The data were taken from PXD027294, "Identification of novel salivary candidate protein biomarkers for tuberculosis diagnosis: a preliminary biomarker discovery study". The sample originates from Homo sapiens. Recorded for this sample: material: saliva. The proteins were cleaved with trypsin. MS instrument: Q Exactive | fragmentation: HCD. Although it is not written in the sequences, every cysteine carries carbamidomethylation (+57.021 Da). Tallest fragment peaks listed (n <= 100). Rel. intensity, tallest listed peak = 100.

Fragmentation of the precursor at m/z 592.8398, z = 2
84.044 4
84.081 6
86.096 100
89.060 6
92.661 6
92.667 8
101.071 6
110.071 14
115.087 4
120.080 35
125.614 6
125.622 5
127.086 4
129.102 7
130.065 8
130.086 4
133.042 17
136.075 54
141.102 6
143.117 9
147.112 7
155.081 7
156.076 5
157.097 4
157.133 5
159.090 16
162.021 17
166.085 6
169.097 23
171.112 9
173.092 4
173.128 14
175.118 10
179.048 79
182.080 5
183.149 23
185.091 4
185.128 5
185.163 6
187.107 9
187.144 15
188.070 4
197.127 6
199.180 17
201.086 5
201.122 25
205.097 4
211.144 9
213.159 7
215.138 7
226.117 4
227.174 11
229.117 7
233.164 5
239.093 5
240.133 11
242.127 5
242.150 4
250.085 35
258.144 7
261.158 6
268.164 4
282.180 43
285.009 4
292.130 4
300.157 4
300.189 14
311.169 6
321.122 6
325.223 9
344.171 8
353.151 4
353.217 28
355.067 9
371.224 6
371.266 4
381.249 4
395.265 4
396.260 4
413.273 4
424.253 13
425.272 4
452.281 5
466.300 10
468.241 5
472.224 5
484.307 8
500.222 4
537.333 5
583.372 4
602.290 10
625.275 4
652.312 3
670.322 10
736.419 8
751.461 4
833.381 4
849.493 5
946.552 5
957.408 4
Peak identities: 179.048 is y1 +C | 250.085 is y2 +A | 321.122 is y3 +A | 602.290 is y6 +PAL | 187.107 is b2 +VS | 300.189 is b3 +L | 583.372 is b6 +VLA | 751.461 is b8 +PA | 169.097 is b2-H2O | 282.180 is b3-H2O | 381.249 is b4-H2O | 240.133 is APA internal | 353.217 is LAPA internal | 413.273 is SLVL internal | 424.253 is PALAA internal | 86.096 is Imm-L/I | 133.042 is Imm-C(cam)
ID: VSLVLAPALAAC
How sure: very strong, 98%
Chemical formula: C53H93N13O15S
Precursor mass error: +1.3 ppm
Matched intensity: 38%
Cleavages seen: 7 of 11
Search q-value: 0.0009
Protein: Thymidine phosphorylase (TYMP, P19971)
Residues: 125-136
Precursor neutral mass: 1183.665 Da
Order not shown by the fragments: V1-S2, V4-A6, P7-A8